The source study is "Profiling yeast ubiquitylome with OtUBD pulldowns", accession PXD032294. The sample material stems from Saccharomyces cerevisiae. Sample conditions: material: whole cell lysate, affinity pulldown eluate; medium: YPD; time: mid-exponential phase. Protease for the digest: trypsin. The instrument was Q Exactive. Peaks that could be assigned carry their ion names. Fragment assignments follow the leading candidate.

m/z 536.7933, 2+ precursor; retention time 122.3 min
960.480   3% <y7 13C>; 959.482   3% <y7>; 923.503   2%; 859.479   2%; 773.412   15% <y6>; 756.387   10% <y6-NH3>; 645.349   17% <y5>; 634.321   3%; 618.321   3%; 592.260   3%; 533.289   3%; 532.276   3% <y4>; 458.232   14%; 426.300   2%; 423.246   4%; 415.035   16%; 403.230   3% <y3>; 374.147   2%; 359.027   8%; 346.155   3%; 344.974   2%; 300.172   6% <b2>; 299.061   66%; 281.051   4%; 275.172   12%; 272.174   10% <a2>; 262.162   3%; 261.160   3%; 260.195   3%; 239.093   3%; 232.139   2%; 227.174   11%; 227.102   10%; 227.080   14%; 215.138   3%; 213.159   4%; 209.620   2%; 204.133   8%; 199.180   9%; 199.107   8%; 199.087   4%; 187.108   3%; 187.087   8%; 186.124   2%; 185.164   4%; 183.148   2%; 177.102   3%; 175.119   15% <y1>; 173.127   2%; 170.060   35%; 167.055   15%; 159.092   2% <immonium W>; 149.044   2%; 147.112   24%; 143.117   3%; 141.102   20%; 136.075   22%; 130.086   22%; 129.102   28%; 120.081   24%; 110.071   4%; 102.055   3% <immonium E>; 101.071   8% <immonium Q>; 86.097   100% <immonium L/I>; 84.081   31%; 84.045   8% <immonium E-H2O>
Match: LWQLELDR
Chance of being right: 99%
Mods: none | Formula: C49H77N13O14 | Precursor mass error: +0.7 ppm | Matched intensity: 29% | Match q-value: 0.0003 | Species: Saccharomyces cerevisiae